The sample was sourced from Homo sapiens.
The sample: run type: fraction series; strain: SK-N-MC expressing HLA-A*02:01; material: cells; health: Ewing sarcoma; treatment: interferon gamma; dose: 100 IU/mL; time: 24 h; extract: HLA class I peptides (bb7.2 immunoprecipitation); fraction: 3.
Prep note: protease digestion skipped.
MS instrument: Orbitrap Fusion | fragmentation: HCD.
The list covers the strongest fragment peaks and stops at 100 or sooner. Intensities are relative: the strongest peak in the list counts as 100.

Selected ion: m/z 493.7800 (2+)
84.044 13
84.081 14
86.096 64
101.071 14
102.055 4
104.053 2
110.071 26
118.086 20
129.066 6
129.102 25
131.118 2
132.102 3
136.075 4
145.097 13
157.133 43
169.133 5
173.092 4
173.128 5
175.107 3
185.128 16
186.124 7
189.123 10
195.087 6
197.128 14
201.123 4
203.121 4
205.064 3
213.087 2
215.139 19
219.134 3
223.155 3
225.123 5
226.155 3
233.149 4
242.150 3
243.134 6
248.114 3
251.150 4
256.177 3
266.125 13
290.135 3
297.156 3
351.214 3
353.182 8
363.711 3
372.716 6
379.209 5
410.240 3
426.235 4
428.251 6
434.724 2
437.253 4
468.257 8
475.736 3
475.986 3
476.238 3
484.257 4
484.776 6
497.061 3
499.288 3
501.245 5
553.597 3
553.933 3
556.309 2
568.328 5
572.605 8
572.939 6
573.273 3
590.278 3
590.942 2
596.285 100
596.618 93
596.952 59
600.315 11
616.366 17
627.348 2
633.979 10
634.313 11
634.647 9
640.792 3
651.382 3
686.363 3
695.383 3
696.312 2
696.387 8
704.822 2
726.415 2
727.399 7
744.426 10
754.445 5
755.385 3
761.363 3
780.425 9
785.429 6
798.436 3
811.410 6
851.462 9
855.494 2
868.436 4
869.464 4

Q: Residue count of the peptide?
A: Number of residues: 9.

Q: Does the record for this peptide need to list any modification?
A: No, none to report.

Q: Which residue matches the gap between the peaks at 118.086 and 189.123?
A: Gap of 71.037 observed, consistent with residue mass 71.037 for alanine (A).

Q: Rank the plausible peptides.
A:
#1 EIQGKIEAV, firm, 98%

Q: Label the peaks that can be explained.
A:
84.044 immonium E-H2O
84.081 immonium K-NH3
86.096 immonium L/I
101.071 immonium Q
102.055 a1
118.086 y1
189.123 y2
215.139 a2
225.123 b2-H2O
243.134 b2
353.182 b3-H2O
363.711 y7-H2O++
372.716 y7++
426.235 b8-H2O++
428.251 internal-GKIE
484.776 parent-H2O++
556.309 b5
616.366 y6
651.382 b6-H2O
726.415 y7-H2O
727.399 y7-NH3
744.426 y7
780.425 b7-H2O
798.436 b7
851.462 b8-H2O